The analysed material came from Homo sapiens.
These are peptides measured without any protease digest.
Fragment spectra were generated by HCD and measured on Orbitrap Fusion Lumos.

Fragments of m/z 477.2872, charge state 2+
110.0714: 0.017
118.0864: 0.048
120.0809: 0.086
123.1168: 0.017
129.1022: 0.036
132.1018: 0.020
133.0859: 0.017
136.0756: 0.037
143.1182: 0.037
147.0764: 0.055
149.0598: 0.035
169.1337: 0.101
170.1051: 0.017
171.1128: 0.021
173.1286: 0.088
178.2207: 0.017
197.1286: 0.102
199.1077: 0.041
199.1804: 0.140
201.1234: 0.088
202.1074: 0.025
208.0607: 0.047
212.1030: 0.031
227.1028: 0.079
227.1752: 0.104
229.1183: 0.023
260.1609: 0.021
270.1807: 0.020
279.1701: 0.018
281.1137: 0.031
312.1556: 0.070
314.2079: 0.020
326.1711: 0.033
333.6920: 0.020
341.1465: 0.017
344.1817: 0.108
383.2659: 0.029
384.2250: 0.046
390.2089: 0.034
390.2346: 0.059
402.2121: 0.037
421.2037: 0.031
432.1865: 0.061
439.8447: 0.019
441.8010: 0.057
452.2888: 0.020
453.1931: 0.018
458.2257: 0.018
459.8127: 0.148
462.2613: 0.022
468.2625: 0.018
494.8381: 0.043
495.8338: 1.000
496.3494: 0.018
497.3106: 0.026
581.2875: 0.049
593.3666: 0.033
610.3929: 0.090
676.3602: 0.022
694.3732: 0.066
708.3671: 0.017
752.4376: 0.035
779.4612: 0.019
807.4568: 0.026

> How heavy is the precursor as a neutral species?
952.560 Da; that is (m/z − 1.00728) times 2.

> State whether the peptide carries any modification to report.
Nope.

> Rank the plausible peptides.
LLVGLNPEV
Estimated probability: 0.99

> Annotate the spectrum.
[(199.1804, "a2"), (344.1817, "y3"), (227.1752, "b2"), (610.3929, "b6"), (118.0864, "y1"), (326.1711, "y3-18"), (593.3666, "b6-17"), (383.2659, "b4"), (229.1183, "y2-18"), (458.2257, "y4"), (496.3494, "b5")]